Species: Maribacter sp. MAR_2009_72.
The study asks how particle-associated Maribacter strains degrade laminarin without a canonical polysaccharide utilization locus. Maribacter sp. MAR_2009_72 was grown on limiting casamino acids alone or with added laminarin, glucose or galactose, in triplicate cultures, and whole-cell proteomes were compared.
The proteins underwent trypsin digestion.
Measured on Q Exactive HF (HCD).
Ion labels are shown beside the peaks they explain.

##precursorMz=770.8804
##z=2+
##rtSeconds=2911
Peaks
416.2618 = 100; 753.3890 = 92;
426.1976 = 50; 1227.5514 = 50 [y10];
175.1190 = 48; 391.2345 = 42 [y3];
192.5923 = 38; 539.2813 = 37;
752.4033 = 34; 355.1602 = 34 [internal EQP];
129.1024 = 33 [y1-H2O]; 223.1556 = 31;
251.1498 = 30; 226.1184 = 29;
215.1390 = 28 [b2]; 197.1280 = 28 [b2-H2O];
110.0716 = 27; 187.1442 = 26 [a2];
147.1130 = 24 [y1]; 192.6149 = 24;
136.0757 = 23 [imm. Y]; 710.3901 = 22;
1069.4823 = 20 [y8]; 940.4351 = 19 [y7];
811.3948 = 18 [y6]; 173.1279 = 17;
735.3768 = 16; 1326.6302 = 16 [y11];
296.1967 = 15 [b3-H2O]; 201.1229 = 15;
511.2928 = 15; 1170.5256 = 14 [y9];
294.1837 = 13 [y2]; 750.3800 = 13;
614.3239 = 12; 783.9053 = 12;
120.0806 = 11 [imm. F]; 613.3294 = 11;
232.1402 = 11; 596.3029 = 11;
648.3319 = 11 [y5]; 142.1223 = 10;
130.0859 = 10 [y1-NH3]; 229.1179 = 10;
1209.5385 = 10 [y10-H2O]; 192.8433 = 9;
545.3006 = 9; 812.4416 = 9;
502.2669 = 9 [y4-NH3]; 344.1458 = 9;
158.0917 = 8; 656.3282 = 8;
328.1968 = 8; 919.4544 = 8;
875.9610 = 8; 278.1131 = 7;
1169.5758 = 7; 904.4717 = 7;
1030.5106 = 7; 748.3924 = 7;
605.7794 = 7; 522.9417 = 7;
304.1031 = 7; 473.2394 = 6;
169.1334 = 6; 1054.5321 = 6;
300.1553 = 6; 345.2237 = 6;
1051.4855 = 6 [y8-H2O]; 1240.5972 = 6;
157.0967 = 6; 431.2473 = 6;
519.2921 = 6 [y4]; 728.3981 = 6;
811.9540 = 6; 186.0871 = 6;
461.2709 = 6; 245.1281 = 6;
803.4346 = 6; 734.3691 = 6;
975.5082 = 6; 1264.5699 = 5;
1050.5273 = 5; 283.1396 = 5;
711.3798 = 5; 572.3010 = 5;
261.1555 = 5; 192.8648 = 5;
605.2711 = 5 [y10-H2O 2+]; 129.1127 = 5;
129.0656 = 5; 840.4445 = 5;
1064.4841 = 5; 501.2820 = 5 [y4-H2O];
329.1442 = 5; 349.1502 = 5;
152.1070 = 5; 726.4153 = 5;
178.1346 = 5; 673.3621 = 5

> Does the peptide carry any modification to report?
Negative.

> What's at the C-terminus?
K (lysine).

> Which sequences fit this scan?
* LTVGTEEYEQPFK - 0.99